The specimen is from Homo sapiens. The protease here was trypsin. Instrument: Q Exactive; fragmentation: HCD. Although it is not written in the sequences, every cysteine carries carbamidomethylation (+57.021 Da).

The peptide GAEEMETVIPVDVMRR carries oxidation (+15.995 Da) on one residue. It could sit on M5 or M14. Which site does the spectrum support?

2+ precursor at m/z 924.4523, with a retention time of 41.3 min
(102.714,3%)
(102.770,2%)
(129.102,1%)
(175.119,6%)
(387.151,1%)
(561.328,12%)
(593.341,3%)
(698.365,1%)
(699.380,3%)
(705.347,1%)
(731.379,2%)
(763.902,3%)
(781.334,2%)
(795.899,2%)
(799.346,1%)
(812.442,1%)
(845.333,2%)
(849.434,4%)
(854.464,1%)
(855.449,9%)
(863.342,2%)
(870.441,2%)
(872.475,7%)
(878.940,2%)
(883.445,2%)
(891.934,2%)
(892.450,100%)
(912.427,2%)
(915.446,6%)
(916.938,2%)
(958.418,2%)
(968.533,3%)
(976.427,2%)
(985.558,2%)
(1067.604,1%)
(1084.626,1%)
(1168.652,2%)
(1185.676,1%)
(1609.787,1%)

Judged by y4 at 561.328, y10++ at 593.341 and y7 at 872.475, the fit is to M5 and not to M14. The modified site is M5, giving GAEEM(+15.99)ETVIPVDVMRR.

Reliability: near certain
Ion assignments: 892.45 precursor-CH4SO++ | 561.33 y4 | 855.45 y7-NH3 | 872.48 y7 | 175.12 y1 | 915.45 precursor-H2O++ | 968.53 y8-NH3 | 593.34 y10++ | 699.38 y12-CH4SO++ | 763.90 y13-CH4SO++ | 845.33 b8-H2O | 985.56 y8 | 731.38 y12++ | 795.90 y13++ | 976.43 b9 | 863.34 b8 | 912.43 b9-CH4SO | 958.42 b9-H2O | 1168.65 y10-NH3 | 1067.60 y9-NH3 | 1609.79 b15-CH4SO | 799.35 b8-CH4SO | 854.46 y7-H2O | 698.37 PVDVMR internal | 1185.68 y10 | 1084.63 y9 | 387.15 b4